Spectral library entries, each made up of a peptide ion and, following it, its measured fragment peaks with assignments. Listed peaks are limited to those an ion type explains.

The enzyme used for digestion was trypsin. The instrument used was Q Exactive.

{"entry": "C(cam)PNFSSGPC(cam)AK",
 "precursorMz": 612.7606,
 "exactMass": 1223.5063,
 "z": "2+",
 "MZ": [218.150, 230.096, 258.091, 355.107, 372.134, 475.237, 532.255, 619.288, 706.319, 853.387, 967.431],
 "intensity": [23, 20, 42, 32, 50, 31, 36, 53, 100, 51, 45],
 "assignment": ["y2", "a2", "b2", "b3-17", "b3", "y4", "y5", "y6", "y7", "y8", "y9"]}
Confidence in the match: secure, 99%